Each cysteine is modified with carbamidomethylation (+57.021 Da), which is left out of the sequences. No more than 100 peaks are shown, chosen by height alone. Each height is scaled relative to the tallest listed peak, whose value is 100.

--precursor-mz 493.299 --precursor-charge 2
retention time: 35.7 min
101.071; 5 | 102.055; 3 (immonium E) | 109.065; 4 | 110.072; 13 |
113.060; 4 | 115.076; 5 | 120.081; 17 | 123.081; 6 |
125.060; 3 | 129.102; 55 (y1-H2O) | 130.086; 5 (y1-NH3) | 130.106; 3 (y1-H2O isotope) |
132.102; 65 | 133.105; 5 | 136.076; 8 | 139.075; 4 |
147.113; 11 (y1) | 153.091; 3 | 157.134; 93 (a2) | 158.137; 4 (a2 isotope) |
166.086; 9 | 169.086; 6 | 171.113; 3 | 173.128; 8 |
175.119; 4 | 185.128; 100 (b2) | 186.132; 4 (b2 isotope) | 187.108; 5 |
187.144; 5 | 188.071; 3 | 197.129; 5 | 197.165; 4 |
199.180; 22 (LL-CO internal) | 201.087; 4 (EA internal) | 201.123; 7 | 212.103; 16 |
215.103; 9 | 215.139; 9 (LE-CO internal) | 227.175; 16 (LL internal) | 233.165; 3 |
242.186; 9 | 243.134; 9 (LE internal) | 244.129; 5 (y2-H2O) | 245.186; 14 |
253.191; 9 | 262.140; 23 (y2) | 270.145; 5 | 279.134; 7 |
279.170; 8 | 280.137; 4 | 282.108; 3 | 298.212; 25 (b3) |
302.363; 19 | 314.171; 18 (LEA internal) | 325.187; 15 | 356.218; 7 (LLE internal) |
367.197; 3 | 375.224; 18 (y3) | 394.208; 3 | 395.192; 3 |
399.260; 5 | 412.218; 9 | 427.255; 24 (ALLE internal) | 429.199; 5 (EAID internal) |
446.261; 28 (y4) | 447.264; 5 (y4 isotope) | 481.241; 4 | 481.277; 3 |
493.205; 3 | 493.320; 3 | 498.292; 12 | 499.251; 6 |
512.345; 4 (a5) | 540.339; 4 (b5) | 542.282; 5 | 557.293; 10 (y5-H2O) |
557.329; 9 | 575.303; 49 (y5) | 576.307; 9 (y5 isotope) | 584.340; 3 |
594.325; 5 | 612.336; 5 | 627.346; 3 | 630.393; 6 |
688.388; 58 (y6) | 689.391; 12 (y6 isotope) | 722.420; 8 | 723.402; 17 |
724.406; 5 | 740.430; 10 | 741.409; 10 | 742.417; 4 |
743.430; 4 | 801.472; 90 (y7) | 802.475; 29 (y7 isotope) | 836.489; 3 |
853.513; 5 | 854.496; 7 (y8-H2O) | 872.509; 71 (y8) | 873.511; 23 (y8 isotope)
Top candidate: IALLEAIDK
Posterior probability: 99%
Formula: C45H80N10O14
Calculated monoisotopic mass: 984.5855 Da
Intensity explained: 64%
Measured neutral mass: 984.583 Da
Order not shown by the fragments: none

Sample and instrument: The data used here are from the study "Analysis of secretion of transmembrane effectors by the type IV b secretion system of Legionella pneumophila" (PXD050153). Sample from Legionella pneumophila. The digest was prepared with trypsin. The instrument in this experiment was Q Exactive; ions were fragmented by HCD.